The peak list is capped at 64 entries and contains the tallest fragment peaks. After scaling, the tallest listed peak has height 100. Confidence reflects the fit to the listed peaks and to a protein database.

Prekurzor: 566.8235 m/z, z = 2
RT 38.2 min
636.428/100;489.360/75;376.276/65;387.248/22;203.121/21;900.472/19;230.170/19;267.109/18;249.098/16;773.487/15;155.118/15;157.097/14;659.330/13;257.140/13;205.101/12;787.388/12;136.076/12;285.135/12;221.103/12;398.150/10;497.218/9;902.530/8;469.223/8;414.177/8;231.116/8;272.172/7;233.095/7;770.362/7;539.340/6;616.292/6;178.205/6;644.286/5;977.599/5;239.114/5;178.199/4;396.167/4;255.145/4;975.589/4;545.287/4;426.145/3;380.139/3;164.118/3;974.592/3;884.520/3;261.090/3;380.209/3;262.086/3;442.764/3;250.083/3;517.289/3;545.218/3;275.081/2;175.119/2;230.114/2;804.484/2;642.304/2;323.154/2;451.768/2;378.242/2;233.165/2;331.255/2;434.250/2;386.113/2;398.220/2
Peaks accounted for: y1+ (376.276), y2+ (489.360), y3+ (636.428), y4+ (773.487), y4++ (387.248), y5+ (902.530), y5++ (451.768), y6++ (517.289), b2+ (231.116), b4+ (497.218), b5+ (644.286), y5-H2O+ (884.520), y5-H2O++ (442.764), a2+ (203.121), a4+ (469.223), a5+ (616.292), int. ME-CO (233.095), int. EH-CO (239.114), int. EH-H2O (249.098), int. HF-CO (257.140), int. ME (261.090), int. EH (267.109), int. HF (285.135), int. MEH-H2O (380.139), int. EHF-H2O (396.167), int. MEH (398.150), int. HFI (398.220), int. EHF (414.177), int. MEHF (545.218), whole tag (230.170)
Proposed sequence: VMEHFIK[TMT6plex] - 99%
Mods: a TMT 6/10/11-plex tag on K7
Formula: C50[13C]4H86N11[15N]O12S
Theoretical neutral mass: 1131.6313 Da
Error: +1.0 ppm
Intensity explained: 71%
From protein: Endoplasmic reticulum chaperone BiP (Hspa5, P20029)
Location: 263-269
Taxon: Mus musculus
Measured neutral mass: 1131.632 Da

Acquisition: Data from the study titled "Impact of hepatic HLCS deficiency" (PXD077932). Sample species: Mus musculus. Experimental condition: run type: fraction series; material: liver; genotype: Hlcs floxed; time: 24 h fasted; tmt mix: eGFP-injected control and iCre-injected Hlcs liver knockout; fraction: 4. Digestion protease: trypsin. The peptide ions were fragmented by HCD; the mass spectrometer was Orbitrap Fusion Lumos.